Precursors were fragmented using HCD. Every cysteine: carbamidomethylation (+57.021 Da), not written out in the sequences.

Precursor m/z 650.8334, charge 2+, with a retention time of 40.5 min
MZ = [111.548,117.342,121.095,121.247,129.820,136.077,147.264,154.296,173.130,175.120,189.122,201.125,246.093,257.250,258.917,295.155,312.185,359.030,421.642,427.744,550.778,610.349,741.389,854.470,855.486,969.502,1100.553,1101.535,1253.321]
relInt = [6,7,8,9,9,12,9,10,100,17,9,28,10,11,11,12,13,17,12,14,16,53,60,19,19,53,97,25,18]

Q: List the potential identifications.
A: TVMDLMGQLHR
Match probability: 0.99
Also possible: nothing close

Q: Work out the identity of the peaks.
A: [(173.130, "a2"), (175.120, "y1"), (201.125, "b2"), (295.155, "y2-NH3"), (312.185, "y2"), (427.744, "y7²⁺"), (550.778, "y9²⁺"), (610.349, "y5"), (741.389, "y6"), (854.470, "y7"), (969.502, "y8"), (1100.553, "y9")]

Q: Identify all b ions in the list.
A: b2.

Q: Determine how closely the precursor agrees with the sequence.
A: By calculation the m/z is 650.8287, which means an error of +7.3 ppm.

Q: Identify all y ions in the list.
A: y1, y2, y5, y6, y7, y8 and y9.

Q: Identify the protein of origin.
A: Geranylgeranyl transferase type-2 subunit beta (RABGGTB, P53611), residues 55 to 65.